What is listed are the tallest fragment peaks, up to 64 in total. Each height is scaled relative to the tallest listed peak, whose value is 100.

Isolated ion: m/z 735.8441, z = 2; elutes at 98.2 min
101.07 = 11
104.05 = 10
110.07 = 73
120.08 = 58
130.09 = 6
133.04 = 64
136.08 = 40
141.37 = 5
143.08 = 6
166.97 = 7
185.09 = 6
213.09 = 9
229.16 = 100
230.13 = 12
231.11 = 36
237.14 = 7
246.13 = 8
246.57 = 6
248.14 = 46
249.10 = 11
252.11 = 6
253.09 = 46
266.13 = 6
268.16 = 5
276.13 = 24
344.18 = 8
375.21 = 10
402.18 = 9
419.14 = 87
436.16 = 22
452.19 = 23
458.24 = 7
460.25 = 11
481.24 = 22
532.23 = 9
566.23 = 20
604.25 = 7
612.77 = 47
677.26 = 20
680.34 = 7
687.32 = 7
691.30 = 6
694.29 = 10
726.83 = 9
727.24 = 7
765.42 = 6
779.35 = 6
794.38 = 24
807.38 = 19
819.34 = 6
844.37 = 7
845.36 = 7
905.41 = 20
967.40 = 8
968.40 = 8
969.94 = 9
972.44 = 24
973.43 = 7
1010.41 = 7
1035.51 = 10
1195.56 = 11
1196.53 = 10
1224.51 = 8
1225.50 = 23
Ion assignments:
mz,ion
101.07,a1
110.07,imm(H)
120.08,imm(F)
133.04,imm(C(cam))
185.09,internal DP-CO
213.09,internal DP
229.16,y2
248.14,a2
253.09,internal HD
266.13,internal QH
276.13,b2
344.18,y3
402.18,internal C(cam)LQ
419.14,b3-NH3
436.16,b3
452.19,internal AQHD
481.24,y4
612.77,b10-H2O++
680.34,y6
726.83,p-H2O++
794.38,y7
844.37,b7-H2O
845.36,b7-NH3
905.41,y8-NH3
972.44,b8-H2O
973.43,b8-NH3
1195.56,y10
1225.50,b10-NH3
Putative IDs: {"QFC(cam)LQNAQHDPL": 0.99}
Theoretical neutral mass: 1469.6721 Da | Stretches of unproven order: Q1-F2, L4-Q5, A7-Q8, P11-L12

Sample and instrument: organism=Homo sapiens. Sample conditions: material: cultured cells; method: SILAC triplex (light, medium, heavy), Q Exactive HCD DDA; mixed cell types: embryonic stem cells, embryonic stem cell-derived MSC, bone marrow-derived MSC; extract: chromatin-bound protein fraction; fraction: 4. Fragmentation: HCD.